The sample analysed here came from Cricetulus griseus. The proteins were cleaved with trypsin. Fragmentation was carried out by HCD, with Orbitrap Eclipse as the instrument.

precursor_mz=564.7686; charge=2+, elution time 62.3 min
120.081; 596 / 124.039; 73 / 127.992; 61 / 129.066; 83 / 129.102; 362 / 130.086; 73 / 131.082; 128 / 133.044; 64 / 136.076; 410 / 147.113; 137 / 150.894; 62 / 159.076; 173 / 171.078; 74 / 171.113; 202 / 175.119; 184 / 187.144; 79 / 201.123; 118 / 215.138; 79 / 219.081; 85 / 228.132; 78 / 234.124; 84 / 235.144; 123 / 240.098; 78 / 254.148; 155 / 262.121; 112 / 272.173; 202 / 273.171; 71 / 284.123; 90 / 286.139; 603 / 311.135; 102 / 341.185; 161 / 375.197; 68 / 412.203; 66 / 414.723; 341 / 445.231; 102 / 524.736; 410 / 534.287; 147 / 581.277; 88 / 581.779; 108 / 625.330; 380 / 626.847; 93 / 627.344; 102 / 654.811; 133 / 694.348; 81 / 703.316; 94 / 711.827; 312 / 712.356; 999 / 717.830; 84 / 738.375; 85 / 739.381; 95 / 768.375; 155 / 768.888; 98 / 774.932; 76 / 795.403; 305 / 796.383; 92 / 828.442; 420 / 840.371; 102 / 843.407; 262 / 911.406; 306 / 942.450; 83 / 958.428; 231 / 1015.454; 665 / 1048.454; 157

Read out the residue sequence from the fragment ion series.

The precursor, m/z 564.7686 with charge state 2+, has neutral mass 1127.523 Da.

y ladder as read from the C-terminus, with water plus a proton (19.018) as the base:
y1 175.119: +156.101 = R
y 625.330: +450.211 = unidentified residues
y 712.356: +87.026 = S
y 843.407: +131.051 = M
y 958.428: +115.021 = D
y 1015.454: +57.026 = G
Remaining mass between the last y ion and MH+: 113.08 = L/I

The b ladder begins at 1.007 (a proton) and is read from the N-terminus:
b2 171.113: +170.106 = a gap, perhaps A + V, or G + L/I
b3 286.139: +115.026 = D

That gives LGDMS[450.211]R; these steps do not settle the rest. Mass does not tell L from I, so L stands for either.

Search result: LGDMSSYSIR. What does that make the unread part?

SYSI accounts for the 450.211 gap (calc. 450.211).
The whole peptide comes to 1127.528 Da, against 1127.523 measured.

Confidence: 99%
Peak annotations: y1 (175.12); y5 (625.33); y6 (712.36); y7 (843.41); y8 (958.43); y9 (1015.45); b2 (171.11); b3 (286.14); y6-H2O (694.35); Imm-Y (136.08)